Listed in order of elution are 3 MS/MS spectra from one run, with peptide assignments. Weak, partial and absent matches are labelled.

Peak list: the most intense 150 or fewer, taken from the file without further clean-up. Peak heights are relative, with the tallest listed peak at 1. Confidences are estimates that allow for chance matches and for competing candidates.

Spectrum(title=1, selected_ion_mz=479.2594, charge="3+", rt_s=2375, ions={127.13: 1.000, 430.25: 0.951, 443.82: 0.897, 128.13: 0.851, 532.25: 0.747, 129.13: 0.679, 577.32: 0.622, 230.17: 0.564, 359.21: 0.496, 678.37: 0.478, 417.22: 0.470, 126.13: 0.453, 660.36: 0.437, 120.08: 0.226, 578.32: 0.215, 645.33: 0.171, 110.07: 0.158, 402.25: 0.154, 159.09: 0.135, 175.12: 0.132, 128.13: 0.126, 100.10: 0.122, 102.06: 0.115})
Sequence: (tmt)-EAFTIIDQNR 99%
Assigned peaks:
y1: 175.12
y3: 417.22
y4: 532.25
y5: 645.33
b1: 359.21
b2: 430.25
b3: 577.32
b4: 678.37
b4-H2O: 660.36
a2: 402.25
imm(E): 102.06
imm(F): 120.08
cleaved tag: 230.17
reporter ion: 126.13
reporter ion: 127.13
reporter ion: 128.13
reporter ion: 128.13
reporter ion: 129.13
b3 isotope: 578.32

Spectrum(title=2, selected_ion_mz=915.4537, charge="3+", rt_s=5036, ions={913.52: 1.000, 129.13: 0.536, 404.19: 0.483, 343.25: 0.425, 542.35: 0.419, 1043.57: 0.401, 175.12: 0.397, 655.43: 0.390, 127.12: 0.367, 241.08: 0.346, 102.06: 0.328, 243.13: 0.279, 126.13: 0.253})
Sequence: (tmt)-IAQLEEELEEEQNNTELVNDR 90%
Assigned peaks:
y1: 175.12
y3: 404.19
b1: 343.25
b3: 542.35
b4: 655.43
b6: 913.52
internal LE: 243.13
imm(E): 102.06
reporter ion: 126.13
reporter ion: 127.12
reporter ion: 129.13

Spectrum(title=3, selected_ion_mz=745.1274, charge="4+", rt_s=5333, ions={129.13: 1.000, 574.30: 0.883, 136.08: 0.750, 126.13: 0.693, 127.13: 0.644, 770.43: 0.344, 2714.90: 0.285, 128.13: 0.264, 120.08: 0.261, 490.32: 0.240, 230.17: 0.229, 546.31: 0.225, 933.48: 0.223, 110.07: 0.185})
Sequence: (tmt)-DTGAPVYMYEFQHPAYIFQNK(tmt) 60%
Assigned peaks:
y2: 490.32
b4: 574.30
b6: 770.43
b7: 933.48
imm(H): 110.07
imm(F): 120.08
imm(Y): 136.08
cleaved tag: 230.17
reporter ion: 126.13
reporter ion: 127.13
reporter ion: 128.13
reporter ion: 129.13

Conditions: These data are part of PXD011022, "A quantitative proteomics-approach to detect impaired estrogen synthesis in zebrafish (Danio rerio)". Species of origin: Danio rerio. Proteins were proteolysed with trypsin. MS used: Q Exactive.